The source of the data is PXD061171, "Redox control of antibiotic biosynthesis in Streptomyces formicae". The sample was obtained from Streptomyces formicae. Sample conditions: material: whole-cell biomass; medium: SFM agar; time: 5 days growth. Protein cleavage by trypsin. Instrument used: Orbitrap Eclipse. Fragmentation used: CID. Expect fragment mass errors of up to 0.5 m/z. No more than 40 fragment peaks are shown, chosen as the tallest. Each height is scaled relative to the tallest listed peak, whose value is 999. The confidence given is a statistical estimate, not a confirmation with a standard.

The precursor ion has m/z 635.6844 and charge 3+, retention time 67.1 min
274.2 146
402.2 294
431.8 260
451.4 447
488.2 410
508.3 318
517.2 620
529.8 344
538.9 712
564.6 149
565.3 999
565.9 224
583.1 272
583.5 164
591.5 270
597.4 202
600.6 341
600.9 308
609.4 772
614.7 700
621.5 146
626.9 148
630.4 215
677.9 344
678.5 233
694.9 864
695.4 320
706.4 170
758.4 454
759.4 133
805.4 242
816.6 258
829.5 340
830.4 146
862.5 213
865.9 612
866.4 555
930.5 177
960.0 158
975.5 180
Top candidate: [+304.2071]-SAQDVGLTAQLDQVR, almost certain, 99%
Precursor mass error: +1.4 ppm
Share of listed intensity explained: 61%
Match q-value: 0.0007
Source protein: Protein GrpE (grpE, A0A291QC18)
Protein's organism: Streptomyces formicae
Termini: one end was not made by the enzyme
Annotation: 274.2 = y2+, 402.2 = y3+, 431.8 = b6++, 488.2 = b7++, 517.2 = y4+, 529.8 = b8-H2O++, 538.9 = b8++, 565.3 = b9-H2O++, 591.5 = b3+ or y11-H2O++, 600.6 = y11++, 630.4 = y5+, 694.9 = b11++, 706.4 = b4+, 758.4 = y6+, 759.4 = y6+ M+1, 805.4 = b5+, 816.6 = b13++, 829.5 = y7+, 830.4 = y7+ M+1, 862.5 = b6+, 865.9 = b14++, 930.5 = y8+, 975.5 = b7+